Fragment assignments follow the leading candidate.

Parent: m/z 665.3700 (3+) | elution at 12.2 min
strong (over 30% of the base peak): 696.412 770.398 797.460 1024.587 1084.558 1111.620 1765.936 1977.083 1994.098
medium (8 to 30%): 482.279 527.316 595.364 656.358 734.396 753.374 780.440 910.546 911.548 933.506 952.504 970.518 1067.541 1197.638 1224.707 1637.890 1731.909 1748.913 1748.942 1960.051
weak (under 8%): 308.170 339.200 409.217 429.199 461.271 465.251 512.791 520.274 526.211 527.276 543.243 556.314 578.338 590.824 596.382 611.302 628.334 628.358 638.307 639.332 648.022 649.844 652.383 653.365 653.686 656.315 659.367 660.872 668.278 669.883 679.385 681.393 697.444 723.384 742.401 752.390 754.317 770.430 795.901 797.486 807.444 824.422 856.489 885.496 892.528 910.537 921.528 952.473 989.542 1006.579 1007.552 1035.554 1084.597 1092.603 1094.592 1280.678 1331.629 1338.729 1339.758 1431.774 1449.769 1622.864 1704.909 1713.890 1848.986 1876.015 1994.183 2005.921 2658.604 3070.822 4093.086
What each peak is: y3 at 482.279, y4 at 595.364, y5 at 696.412, y6 at 797.460, y7 at 910.546, y8 at 1024.587, y8(2+) at 512.791, y9 at 1111.620, y9(2+) at 556.314, y10 at 1224.707, y11 at 1338.729, y11(2+) at 669.883, y12(2+) at 734.396, y14 at 1637.890, y16(2+) at 933.506, b5 at 527.316, b6 at 656.358, b7 at 770.398, b9 at 970.518, b10 at 1084.558, b11 at 1197.638, b12(2+) at 649.844, y3-17 at 465.251, y4-17 at 578.338, y5-17 at 679.385, y6-17 at 780.440, y7-18 at 892.528, y8-18 at 1006.579, y8-17 at 1007.552, y9-17 at 1094.592, y11-18(2+) at 660.872, y12-18 at 1449.769, y15-18 at 1748.942, y16-17 at 1848.986, b3-18 at 339.200, b6-17 at 639.332, b7-18 at 752.390, b7-17 at 753.374, b9-18 at 952.504, b10-17 at 1067.541, b12-18 at 1280.678, a7 at 742.401, parent-18(3+) at 659.367, parent at 1994.098, int. LH[+57.0215] at 308.170, int. TLH[+57.0215] at 409.217, int. EGLE at 429.199, y7 M+1 at 911.548
Call: KVEGLENLSNLTTLH[+57.0215]LR (medium, 70%)
Precursor neutral mass: 1993.088 Da

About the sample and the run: Sampled organism(s): Mus musculus. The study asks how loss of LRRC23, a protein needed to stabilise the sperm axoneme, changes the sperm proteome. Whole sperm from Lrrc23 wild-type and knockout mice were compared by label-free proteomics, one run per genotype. Experimental condition: material: sperm; genotype: wild type; extract: urea lysate, trypsin digest. Protein cleavage by trypsin. Spectra from timsTOF Pro.